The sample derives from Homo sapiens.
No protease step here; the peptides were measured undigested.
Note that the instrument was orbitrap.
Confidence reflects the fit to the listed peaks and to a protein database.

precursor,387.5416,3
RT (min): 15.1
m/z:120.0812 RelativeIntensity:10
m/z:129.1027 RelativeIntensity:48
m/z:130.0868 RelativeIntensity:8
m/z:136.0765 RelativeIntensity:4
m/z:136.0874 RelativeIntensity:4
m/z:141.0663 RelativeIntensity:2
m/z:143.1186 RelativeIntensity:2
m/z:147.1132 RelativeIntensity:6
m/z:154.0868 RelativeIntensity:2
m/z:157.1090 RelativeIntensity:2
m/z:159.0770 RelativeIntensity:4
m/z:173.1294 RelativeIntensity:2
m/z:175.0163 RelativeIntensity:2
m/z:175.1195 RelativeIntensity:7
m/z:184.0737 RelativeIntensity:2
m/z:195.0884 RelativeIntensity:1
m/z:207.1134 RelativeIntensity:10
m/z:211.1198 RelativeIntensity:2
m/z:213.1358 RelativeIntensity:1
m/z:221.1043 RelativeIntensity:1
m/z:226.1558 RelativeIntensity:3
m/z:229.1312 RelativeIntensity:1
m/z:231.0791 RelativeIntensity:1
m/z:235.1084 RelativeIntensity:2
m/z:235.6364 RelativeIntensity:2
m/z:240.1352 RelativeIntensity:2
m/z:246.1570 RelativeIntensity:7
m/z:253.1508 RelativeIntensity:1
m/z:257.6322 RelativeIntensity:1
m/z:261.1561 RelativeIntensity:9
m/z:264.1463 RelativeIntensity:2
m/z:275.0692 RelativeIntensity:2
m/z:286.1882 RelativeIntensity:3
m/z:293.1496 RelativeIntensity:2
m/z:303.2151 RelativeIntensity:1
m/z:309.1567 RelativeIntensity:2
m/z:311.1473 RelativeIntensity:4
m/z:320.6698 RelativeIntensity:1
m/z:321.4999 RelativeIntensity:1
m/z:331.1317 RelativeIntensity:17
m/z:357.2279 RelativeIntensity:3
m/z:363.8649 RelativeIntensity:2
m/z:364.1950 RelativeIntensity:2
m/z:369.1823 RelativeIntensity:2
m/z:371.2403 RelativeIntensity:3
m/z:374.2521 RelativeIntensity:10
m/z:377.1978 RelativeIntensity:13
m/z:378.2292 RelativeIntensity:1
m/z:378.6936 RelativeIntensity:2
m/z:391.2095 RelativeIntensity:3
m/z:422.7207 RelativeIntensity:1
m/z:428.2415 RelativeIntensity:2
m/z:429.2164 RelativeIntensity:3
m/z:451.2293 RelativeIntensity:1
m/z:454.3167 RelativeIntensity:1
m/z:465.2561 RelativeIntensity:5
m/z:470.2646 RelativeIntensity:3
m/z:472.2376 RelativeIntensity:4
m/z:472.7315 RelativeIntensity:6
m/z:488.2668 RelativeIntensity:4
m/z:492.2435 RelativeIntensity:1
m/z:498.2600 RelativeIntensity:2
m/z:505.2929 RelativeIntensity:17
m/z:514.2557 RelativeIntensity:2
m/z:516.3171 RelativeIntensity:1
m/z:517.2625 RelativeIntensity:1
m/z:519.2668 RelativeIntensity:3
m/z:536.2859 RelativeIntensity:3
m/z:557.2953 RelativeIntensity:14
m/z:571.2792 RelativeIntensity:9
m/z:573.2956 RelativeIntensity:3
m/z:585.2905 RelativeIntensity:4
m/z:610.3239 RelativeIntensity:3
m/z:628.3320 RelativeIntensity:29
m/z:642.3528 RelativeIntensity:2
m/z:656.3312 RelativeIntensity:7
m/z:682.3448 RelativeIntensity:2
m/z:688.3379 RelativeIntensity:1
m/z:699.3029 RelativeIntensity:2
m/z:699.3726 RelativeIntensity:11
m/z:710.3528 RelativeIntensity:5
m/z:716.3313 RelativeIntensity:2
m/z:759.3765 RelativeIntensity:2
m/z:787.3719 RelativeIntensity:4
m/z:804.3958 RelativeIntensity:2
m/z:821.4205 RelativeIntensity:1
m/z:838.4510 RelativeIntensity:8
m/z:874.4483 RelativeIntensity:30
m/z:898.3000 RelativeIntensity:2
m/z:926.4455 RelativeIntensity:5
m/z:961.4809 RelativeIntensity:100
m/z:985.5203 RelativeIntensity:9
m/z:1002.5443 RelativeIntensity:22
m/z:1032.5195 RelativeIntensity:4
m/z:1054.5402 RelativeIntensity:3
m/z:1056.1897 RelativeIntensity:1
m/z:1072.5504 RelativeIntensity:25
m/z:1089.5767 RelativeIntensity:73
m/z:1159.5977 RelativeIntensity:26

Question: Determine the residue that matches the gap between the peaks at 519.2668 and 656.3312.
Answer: That is a gap of 137.0644, so it matches histidine (H) (residue mass 137.0589).

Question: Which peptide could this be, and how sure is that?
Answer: ASFRGHMARK (confidence 99%)

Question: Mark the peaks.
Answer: 120.0812 (Imm-F); 129.1027 (y1-H2O+); 130.0868 (y1-NH3+); 141.0663 (b2-H2O+); 147.1132 (y1+); 159.0770 (b2+); 253.1508 (y4++); 286.1882 (y2-NH3+); 303.2151 (y2+); 357.2279 (y3-NH3+); 363.8649 (y9+++); 374.2521 (y3+); 391.2095 (internal-SFR); 428.2415 (y7++); 488.2668 (y4-NH3+); 498.2600 (internal-FRGH); 505.2929 (y4+); 519.2668 (b5+); 536.2859 (y9-H2O++); 628.3320 (a6+); 642.3528 (y5+); 656.3312 (b6+); 682.3448 (y6-NH3+); 699.3726 (y6+); 759.3765 (a7+); 787.3719 (b7+); 838.4510 (y7-NH3+); 985.5203 (y8-NH3+); 1002.5443 (y8+); 1072.5504 (y9-NH3+); 1089.5767 (y9+)